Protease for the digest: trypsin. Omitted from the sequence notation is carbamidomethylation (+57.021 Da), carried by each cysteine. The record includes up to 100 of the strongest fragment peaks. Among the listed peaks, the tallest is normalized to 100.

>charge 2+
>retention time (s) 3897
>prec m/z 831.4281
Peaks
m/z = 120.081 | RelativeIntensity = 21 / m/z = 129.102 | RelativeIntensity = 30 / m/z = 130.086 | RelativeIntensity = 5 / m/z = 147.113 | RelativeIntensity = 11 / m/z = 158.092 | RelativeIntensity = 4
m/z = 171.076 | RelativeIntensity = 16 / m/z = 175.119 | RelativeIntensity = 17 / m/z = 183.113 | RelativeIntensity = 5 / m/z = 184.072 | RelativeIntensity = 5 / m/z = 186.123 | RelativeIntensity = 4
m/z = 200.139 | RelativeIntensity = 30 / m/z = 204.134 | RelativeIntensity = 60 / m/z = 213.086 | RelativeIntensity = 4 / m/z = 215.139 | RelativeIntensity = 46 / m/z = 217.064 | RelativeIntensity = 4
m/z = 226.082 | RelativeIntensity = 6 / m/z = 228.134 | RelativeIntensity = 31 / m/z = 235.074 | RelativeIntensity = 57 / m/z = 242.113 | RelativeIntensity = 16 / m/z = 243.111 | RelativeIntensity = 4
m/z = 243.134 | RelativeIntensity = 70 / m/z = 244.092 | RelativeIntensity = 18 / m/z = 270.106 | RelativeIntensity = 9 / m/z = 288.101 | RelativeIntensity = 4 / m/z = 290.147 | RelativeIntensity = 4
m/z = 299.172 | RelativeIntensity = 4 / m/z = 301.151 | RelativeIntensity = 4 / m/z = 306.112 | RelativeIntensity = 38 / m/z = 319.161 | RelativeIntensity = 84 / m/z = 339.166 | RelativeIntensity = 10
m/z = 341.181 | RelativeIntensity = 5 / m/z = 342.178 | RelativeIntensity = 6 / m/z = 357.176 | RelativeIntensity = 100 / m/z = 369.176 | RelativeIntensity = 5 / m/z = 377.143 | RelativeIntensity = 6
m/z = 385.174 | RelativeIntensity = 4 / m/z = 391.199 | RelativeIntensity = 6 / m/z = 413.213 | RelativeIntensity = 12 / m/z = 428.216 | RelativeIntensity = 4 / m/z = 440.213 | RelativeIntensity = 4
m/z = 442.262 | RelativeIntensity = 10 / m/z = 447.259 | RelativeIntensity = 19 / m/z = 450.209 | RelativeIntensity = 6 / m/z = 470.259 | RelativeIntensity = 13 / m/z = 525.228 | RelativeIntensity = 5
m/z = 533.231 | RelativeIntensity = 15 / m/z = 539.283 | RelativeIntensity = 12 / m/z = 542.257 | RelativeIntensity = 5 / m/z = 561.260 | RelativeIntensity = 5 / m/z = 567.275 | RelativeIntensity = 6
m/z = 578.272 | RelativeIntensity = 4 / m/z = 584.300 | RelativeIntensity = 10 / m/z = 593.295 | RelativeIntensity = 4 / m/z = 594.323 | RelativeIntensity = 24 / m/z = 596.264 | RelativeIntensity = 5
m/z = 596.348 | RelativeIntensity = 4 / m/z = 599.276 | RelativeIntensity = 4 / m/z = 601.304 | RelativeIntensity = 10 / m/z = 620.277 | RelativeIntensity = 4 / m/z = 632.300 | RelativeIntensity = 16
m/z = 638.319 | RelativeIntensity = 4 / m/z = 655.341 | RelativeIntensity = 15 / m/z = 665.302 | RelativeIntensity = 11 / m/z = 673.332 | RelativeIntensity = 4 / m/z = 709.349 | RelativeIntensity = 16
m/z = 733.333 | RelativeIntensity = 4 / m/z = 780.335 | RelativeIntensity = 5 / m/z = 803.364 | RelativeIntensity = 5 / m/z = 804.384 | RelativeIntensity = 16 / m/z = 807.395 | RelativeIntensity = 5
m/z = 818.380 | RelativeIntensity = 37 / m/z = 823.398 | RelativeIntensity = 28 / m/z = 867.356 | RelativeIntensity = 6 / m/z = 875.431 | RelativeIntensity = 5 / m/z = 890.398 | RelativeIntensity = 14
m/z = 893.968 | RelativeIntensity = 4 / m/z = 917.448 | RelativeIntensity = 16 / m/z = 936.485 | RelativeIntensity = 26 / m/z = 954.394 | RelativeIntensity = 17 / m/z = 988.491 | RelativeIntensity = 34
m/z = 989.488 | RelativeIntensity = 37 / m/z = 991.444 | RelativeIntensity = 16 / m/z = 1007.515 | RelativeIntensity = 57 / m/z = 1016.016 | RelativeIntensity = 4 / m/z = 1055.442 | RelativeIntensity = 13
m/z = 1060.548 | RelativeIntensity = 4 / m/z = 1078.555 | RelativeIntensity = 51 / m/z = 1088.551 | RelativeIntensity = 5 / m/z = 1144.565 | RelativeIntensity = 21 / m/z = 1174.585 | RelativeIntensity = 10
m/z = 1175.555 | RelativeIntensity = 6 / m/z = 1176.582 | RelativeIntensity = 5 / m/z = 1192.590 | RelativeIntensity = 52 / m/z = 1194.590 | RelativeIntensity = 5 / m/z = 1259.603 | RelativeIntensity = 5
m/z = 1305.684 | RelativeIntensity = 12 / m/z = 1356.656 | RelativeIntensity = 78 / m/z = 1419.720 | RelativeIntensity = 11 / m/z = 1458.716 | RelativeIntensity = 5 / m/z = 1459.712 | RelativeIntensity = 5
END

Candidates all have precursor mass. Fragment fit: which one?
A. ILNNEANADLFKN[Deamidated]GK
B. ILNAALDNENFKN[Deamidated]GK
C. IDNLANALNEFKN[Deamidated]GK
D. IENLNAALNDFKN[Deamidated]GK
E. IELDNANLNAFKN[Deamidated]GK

(D)
Tally of matched b and y ions: 10 for A, 6 for B, 6 for C, 19 for D and 9 for E.

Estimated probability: 99%
Assigned peaks: 357.176 b3; 319.161 y3; 243.134 b2; 204.134 y2; 1007.515 y9; 1192.590 y11; 1078.555 y10; 215.139 a2; 228.134 int(NL); 200.139 int(NL-CO); 129.102 y1-H2O; 823.398 y7; 936.485 y8; 594.323 y5; 120.081 F immonium; 447.259 y4; 244.092 int(EN); 709.349 y6; 655.341 b6; 470.259 b4; 413.213 int(NLNA); 1305.684 y12; 147.113 y1; 1419.720 y13; 1174.585 y11-H2O; 584.300 b5; 339.166 b3-H2O; 442.262 a4; 377.143 int(NDF); 391.199 int(DFK); 1175.555 y11-NH3; 226.082 int(EN-H2O); 342.178 int(NLN); 567.275 b5-NH3; 1459.712 b13 13C; 1458.716 b13; 130.086 y1-NH3; 299.172 int(LNA); 186.123 y2-H2O; 1060.548 y10-H2O; 638.319 b6-NH3; 301.151 y3-H2O